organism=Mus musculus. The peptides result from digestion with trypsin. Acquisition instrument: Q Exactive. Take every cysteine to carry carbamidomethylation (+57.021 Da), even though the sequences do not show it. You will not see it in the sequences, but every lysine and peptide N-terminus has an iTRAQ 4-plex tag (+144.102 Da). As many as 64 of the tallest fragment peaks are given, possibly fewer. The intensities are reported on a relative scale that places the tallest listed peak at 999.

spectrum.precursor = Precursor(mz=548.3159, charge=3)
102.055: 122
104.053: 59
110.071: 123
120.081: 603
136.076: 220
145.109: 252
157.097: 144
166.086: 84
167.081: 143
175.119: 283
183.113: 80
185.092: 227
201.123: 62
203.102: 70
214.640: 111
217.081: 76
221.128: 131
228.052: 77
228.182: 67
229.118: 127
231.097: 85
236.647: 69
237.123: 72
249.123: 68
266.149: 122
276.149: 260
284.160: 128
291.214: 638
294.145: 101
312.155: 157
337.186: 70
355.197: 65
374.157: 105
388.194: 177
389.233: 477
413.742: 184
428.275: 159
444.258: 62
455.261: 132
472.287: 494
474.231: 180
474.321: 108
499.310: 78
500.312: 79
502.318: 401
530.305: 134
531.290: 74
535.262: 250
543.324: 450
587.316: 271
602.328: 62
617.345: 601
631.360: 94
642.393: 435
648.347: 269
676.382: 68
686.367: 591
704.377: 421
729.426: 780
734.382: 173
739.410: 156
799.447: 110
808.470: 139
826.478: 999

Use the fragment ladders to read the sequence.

A precursor at m/z 548.3159 with charge 3+ means a neutral mass of 1641.926 Da.

y ladder, read from the C-terminal end, beginning with water plus a proton (19.018):
y1 175.119: +156.101 = R
y? 472.287: +297.168 = an unresolved gap
y? 543.324: +71.037 = A
y? 642.393: +99.069 = V
y? 729.426: +87.033 = S
y? 826.478: +97.052 = P
Mass difference, last y ion to MH+: 816.46 = an unresolved gap

b series, read from the N-terminus, beginning at a proton (1.007):
b1 276.149: +275.142 = M with the terminal +144.10
b2 389.233: +113.084 = L/I
b3 502.318: +113.085 = L/I
b4 617.345: +115.027 = D
b5 704.377: +87.032 = S

Joining the ladders at b 704.377 and y 826.478: 113.09 = L/I

From these steps alone: MLLDSLPSVA(297.168 Da)R. Read L as L or I.

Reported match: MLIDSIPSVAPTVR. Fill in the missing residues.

PTV weighs 297.169, for the gap of 297.168.
Peptide mass: 1641.925 Da (calculated).

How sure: 99%
Interpreted peaks:
826.478  y8
729.426  y7
617.345  b4
686.367  b5-H2O
472.287  y4
389.233  b2
543.324  y5
642.393  y6
704.377  b5
502.318  b3
175.119  y1
276.149  b1
145.109  cleaved tag
185.092  int. PS
413.742  y8++
157.097  int. PS-CO
167.081  int. PS-H2O
808.470  y8-H2O
455.261  y4-NH3
284.160  int. PSV
229.118  int. ID
266.149  int. PSV-H2O
799.447  b6-H2O
474.321  a3
183.113  int. SI-H2O
236.647  y4++
676.382  a5
355.197  int. PSVA
201.123  int. SI
104.053  imm M